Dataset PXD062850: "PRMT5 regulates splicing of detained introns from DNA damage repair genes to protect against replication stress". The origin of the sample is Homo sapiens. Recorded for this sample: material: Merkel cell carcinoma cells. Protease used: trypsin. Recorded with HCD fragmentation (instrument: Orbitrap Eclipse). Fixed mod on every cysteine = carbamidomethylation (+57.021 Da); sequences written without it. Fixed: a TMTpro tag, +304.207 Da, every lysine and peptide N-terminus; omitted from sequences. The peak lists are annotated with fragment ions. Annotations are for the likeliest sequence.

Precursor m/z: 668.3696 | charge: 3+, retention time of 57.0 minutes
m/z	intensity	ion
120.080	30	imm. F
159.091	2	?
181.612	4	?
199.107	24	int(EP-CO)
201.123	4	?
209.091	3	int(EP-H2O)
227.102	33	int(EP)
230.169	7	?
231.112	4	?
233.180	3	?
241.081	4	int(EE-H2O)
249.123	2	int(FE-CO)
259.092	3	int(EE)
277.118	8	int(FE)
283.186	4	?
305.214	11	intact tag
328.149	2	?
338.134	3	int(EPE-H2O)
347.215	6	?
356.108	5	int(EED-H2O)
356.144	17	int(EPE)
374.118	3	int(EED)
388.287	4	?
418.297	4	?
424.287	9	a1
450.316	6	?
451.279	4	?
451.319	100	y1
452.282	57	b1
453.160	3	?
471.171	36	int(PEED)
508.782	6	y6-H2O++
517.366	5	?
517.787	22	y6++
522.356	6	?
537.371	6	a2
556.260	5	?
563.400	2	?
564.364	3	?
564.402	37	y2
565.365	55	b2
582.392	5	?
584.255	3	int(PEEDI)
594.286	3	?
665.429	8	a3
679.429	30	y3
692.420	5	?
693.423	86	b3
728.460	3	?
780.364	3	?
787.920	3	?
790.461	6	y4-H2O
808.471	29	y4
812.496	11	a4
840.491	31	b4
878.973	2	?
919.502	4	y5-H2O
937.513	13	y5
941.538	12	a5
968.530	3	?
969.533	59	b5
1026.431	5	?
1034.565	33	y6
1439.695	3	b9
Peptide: FIQFEPEEDIK
Chance of being right: 99%
Elemental formula: C81[13C]14H145N15[15N]4O27; Calculated mass: 2002.0908 Da; From protein: Ufm1-specific protease 2 (UFSP2, Q9NUQ7); Protein's organism: Homo sapiens; Neutral mass: 2002.087 Da; Residues whose order the peaks leave open: none